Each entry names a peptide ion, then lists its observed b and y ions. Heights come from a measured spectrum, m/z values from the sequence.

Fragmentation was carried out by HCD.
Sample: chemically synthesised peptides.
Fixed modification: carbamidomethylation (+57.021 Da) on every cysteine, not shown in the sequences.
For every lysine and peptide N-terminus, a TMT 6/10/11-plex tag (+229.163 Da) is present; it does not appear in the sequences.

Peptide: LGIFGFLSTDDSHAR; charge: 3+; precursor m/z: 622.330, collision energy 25
175.1190 ... 40 <y1>
235.6271 ... 30 <y4^2>
246.1561 ... 40 <y2>
293.1406 ... 30 <y5^2>
350.6541 ... 40 <y6^2>
383.2150 ... 30 <y3>
401.1779 ... 120 <y7^2>
444.6939 ... 320 <y8^2>
470.2470 ... 70 <y4>
501.2360 ... 210 <y9^2>
513.3598 ... 160 <b3>
574.7702 ... 40 <y10^2>
585.2739 ... 130 <y5>
603.2809 ... 30 <y11^2>
660.4282 ... 110 <b4>
676.8151 ... 20 <y12^2>
700.3009 ... 270 <y6>
717.4497 ... 760 <b5>
801.3486 ... 360 <y7>
810.4170 ... 30 <b13^2>
845.9355 ... 30 <b14^2>
864.5181 ... 900 <b6>
888.3806 ... 1000 <y8>
977.6022 ... 180 <b7>
1001.4647 ... 200 <y9>
1064.6342 ... 40 <b8>
1148.5331 ... 10 <y10>
1205.5546 ... 20 <y11>
1395.7357 ... 10 <b11>

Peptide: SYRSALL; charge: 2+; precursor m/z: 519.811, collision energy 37
132.1019 ... 619 <y1>
245.1860 ... 548 <y2>
317.2022 ... 286 <b1>
361.7134 ... 71 <y6^2>
362.2030 ... 548 <b4^2>
397.7216 ... 928 <b5^2>
454.2636 ... 1000 <b6^2>
480.2656 ... 357 <b2>
559.3562 ... 95 <y5>
636.3667 ... 48 <b3>
722.4196 ... 286 <y6>
723.3987 ... 119 <b4>
794.4358 ... 143 <b5>
907.5199 ... 71 <b6>

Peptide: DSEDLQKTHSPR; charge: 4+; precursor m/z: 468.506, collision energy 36
175.1190 ... 380 <y1>
248.6350 ... 60 <y4^2>
272.1717 ... 180 <y2>
299.1588 ... 40 <y5^2>
318.8609 ... 30 <y6^3>
345.1971 ... 80 <b1>
359.2037 ... 280 <y3>
399.2418 ... 130 <y8^3>
432.2292 ... 150 <b2>
477.7878 ... 320 <y6^2>
496.2627 ... 190 <y4>
541.8170 ... 210 <y7^2>
561.2718 ... 230 <b3>
597.3104 ... 190 <y5>
598.3591 ... 80 <y8^2>
637.8533 ... 80 <b7^2>
676.2987 ... 1000 <b4>
789.3828 ... 170 <b5>
800.4225 ... 30 <b10^2>

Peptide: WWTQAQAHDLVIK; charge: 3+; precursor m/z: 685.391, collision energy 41
376.2757 ... 960 <y1>
416.2495 ... 470 <b1>
477.3027 ... 50 <y6^2>
489.3598 ... 1000 <y2>
588.4282 ... 530 <y3>
602.3289 ... 400 <b2>
619.8170 ... 50 <b8^2>
676.3984 ... 30 <y10^2>
677.3305 ... 270 <b9^2>
701.5123 ... 430 <y4>
703.3765 ... 420 <b3>
733.8726 ... 30 <b10^2>
816.5392 ... 370 <y5>
831.4351 ... 570 <b4>
902.4722 ... 440 <b5>
953.5981 ... 90 <y6>
1024.6353 ... 40 <y7>
1030.5308 ... 370 <b6>
1101.5679 ... 220 <b7>

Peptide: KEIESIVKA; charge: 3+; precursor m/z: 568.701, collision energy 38
294.2177 ... 115 <b1^2>
358.7390 ... 1000 <b2^2>
415.2810 ... 385 <b3^2>
447.3128 ... 539 <y2>
479.8023 ... 808 <b4^2>
523.3184 ... 961 <b5^2>
546.3813 ... 654 <y3>
579.8604 ... 731 <b6^2>
629.3946 ... 461 <b7^2>
659.4653 ... 192 <y4>
716.4707 ... 77 <b2>
746.4974 ... 385 <y5>
875.5400 ... 308 <y6>
958.5974 ... 77 <b4>
988.6240 ... 115 <y7>
1045.6294 ... 115 <b5>
1117.6666 ... 38 <y8>
1158.7135 ... 77 <b6>
1257.7819 ... 115 <b7>

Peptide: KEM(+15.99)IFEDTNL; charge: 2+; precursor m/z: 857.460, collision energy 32
246.1448 ... 164 <y2>
347.1925 ... 36 <y3>
562.3329 ... 255 <b5^2>
587.4281 ... 127 <b1>
626.8542 ... 291 <b6^2>
684.3677 ... 1000 <b7^2>
716.4707 ... 127 <b2>
734.8915 ... 309 <b8^2>
791.9130 ... 400 <b9^2>
863.5061 ... 55 <b3>
976.5901 ... 55 <b4>
1123.6586 ... 36 <b5>
1252.7012 ... 36 <b6>
1367.7281 ... 36 <b7>